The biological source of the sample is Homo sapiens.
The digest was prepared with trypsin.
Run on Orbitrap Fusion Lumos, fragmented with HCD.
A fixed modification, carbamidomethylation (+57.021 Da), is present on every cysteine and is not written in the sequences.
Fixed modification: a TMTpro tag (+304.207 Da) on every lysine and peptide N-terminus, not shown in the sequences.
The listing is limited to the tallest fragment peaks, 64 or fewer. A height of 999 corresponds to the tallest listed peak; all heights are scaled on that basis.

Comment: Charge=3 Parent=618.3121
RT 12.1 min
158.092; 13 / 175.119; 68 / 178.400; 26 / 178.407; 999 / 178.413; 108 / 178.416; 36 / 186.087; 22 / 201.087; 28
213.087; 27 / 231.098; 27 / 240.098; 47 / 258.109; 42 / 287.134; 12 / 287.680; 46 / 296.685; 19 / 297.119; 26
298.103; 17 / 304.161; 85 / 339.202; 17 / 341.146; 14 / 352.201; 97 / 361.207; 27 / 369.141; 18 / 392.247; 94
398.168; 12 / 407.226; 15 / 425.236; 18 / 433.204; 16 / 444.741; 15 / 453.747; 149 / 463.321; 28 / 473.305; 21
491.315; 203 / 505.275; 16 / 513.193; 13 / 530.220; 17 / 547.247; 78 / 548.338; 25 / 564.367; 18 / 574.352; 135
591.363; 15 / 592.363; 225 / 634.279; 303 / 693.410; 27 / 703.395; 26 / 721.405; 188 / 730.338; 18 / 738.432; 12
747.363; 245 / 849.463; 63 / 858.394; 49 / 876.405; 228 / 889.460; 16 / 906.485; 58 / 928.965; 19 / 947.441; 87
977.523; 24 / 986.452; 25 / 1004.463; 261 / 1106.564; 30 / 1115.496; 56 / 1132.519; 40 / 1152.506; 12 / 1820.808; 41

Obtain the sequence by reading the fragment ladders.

Converting the precursor at m/z 618.3121 (3+) to neutral mass gives 1851.914 Da.

Reading from the C-terminal end, the y series starts at water plus a proton (19.018):
y1 175.119: +156.101 = R
y2 304.161: +129.042 = E
y3 433.204: +129.043 = E
y4 547.247: +114.043 = N
y5 634.279: +87.032 = S
y6 747.363: +113.084 = L/I
y7 876.405: +129.042 = E
y8 947.441: +71.036 = A
y9 1004.463: +57.022 = G
y10 1132.519: +128.056 = Q
What is left from the last y ion to MH+: 720.40 = a gap that this step does not resolve

For the b series, read from the N-terminus and start from a proton (1.007):
b1 392.247: +391.240 = S with the terminal +304.21
b2 491.315: +99.068 = V
b3 592.363: +101.048 = T
b4 721.405: +129.042 = E
b5 849.463: +128.058 = Q
b6 906.485: +57.022 = G
b7 977.523: +71.038 = A
b8 1106.564: +129.041 = E

SVTEQGAELSNEER is the matched peptide, and its calculated mass is 1851.913 Da. Note that the steps do not separate L from I.

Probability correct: 0.99
Assigned peaks:
y1-17: 158.092
y1: 175.119
internal QG: 186.087
internal AE: 201.087
internal TE-18: 213.087
internal TE: 231.098
internal EQ-18: 240.098
internal EQ: 258.109
y2-17: 287.134
y2: 304.161
b1: 392.247
y3: 433.204
a2: 463.321
b2-18: 473.305
b2: 491.315
y4-17: 530.220
y4: 547.247
a3: 564.367
b3-18: 574.352
b3: 592.363
y5: 634.279
a4: 693.410
b4-18: 703.395
b4: 721.405
y6-17: 730.338
y6: 747.363
b5: 849.463
y7-18: 858.394
y7: 876.405
b6-17: 889.460
b6: 906.485
y8: 947.441
b7: 977.523
y9-18: 986.452
y9: 1004.463
b8: 1106.564
y10-17: 1115.496
y10: 1132.519